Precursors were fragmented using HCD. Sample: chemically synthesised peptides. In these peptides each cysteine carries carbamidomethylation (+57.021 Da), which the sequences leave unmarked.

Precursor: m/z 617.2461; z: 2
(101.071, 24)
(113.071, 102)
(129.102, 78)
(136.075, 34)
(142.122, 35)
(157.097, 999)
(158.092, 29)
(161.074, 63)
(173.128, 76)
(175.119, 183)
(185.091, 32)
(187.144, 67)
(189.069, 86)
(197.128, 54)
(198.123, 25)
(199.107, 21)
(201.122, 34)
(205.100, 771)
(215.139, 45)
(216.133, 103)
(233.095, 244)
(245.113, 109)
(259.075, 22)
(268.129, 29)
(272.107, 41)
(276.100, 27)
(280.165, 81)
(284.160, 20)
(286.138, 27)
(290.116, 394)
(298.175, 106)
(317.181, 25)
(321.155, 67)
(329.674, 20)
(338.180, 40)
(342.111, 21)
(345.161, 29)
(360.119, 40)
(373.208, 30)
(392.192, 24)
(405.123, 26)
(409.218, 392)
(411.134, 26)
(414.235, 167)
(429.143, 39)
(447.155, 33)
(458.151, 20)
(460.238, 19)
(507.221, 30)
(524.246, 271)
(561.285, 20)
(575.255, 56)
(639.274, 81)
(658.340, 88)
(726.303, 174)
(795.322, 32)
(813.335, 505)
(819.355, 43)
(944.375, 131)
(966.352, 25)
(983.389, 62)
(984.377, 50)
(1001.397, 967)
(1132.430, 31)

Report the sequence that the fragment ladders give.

With m/z 617.2461 and charge 2+, the precursor has a neutral mass of 1232.478 Da.

y-ion series, C-terminus onward, starting at 19.018 (water plus a proton):
y1 175.119: +156.101 = R
y2 338.180: +163.061 = Y
y3 409.218: +71.038 = A
y4 524.246: +115.028 = D
y5 639.274: +115.028 = D
y6 726.303: +87.029 = S
y7 813.335: +87.032 = S
y8 944.375: +131.040 = M
y9 1001.397: +57.022 = G
y10 1132.430: +131.033 = M
Between the last y ion and the whole peptide (MH+): 101.05 = T

b ions in order from the N-terminus, measured from a proton (1.007):
b2 233.095: +232.088 = possibly M + T (order not shown)
b3 290.116: +57.021 = G

The spectrum is assigned to TMGMSSDDAYR, calculated mass 1232.480 Da.

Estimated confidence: 0.99
Peak assignments: 136.075: Imm-Y, 158.092: y1-NH3, 161.074: internal MG-CO, 175.119: y1, 189.069: internal MG, 205.100: a2, 233.095: b2, 272.107: b3-H2O, 276.100: internal GMS, 290.116: b3, 321.155: y2-NH3, 338.180: y2, 392.192: y3-NH3, 405.123: internal SSDD, 409.218: y3, 507.221: y4-NH3, 524.246: y4, 639.274: y5, 726.303: y6, 795.322: y7-H2O, 813.335: y7, 944.375: y8, 983.389: y9-H2O, 984.377: y9-NH3, 1001.397: y9, 1132.430: y10